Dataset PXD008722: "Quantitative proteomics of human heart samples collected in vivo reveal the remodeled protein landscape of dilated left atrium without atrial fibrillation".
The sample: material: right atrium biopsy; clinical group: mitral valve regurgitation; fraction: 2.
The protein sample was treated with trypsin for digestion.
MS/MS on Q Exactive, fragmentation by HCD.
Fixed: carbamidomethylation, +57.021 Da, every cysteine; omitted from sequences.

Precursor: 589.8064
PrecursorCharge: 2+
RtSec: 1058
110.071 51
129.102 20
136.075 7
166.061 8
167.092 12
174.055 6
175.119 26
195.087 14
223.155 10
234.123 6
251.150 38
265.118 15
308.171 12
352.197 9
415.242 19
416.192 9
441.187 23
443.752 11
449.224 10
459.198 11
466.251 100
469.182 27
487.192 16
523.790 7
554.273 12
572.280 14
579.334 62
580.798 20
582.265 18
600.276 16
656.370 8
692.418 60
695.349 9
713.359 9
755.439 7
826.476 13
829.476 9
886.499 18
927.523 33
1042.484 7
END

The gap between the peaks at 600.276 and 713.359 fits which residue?
Spacing 113.083 -> leucine or isoleucine (L/I), residue mass 113.084.

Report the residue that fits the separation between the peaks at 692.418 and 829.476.
With a residue mass of 137.059, histidine (H) matches the gap of 137.058.

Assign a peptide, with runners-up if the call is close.
  EYGHLLPGHR - 99%

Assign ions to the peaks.
110.071: immonium H | 136.075: immonium Y | 167.092: internal GH-CO | 175.119: y(1) | 195.087: internal GH | 223.155: internal HL-CO | 251.150: internal HL | 265.118: a(2) | 308.171: internal GHL | 415.242: y(7)^2+ | 443.752: y(8)^2+ | 449.224: y(4)-NH3 | 459.198: a(4) | 466.251: y(4) | 469.182: b(4)-H2O | 487.192: b(4) | 572.280: a(5) | 579.334: y(5) | 580.798: parent-H2O^2+ | 582.265: b(5)-H2O | 600.276: b(5) | 692.418: y(6) | 695.349: b(6)-H2O | 713.359: b(6) | 829.476: y(7) | 886.499: y(8)